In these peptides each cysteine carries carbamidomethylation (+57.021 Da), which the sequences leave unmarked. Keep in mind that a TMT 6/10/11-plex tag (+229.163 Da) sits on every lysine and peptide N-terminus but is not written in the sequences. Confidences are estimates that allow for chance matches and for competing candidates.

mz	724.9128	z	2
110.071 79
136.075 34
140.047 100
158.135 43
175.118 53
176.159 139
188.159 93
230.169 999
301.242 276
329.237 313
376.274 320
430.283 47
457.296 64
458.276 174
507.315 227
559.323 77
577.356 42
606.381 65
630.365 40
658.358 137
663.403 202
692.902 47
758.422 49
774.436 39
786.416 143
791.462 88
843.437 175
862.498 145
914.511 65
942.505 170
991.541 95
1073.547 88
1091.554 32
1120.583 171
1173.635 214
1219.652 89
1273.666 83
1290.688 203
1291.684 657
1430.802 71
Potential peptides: {"VEEAQGVMK": "confident"}
Modified residues: only the fixed ones | Elemental formula: C57[13C]8H111N13[15N]2O19S | Theoretical neutral mass: 1447.8110 Da | Explained intensity: 67% | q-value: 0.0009 | Source protein: Luc7-like protein 3 (NEMVEDRAFT_v1g137810, A7SYE8) | Position in protein: 144-152 | Precursor neutral mass: 1447.811 Da | Residues whose order the peaks leave open: none
Fragment matches:
110.071 79 ?
136.075 34 ?
140.047 100 ?
158.135 43 ?
175.118 53 ?
176.159 139 ?
188.159 93 ?
230.169 999 cleaved tag
301.242 276 a1
329.237 313 b1
376.274 320 y1
430.283 47 a2
457.296 64 ?
458.276 174 b2
507.315 227 y2
559.323 77 a3
577.356 42 ?
606.381 65 y3
630.365 40 a4
658.358 137 b4
663.403 202 y4
692.902 47 ?
758.422 49 a5
774.436 39 y5-NH3
786.416 143 b5
791.462 88 y5
843.437 175 b6
862.498 145 y6
914.511 65 a7
942.505 170 b7
991.541 95 y7
1073.547 88 b8
1091.554 32 ?
1120.583 171 y8
1173.635 214 ?
1219.652 89 ?
1273.666 83 ?
1290.688 203 ?
1291.684 657 ?
1430.802 71 ?

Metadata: The specimen is from Nematostella vectensis. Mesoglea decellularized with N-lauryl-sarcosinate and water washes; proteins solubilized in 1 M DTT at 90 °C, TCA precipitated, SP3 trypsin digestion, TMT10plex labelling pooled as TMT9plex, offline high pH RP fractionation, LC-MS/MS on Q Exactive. Conditions of this sample: material: decellularized mesoglea (extracellular matrix). Cleaved with trypsin. MS/MS acquired on Q Exactive.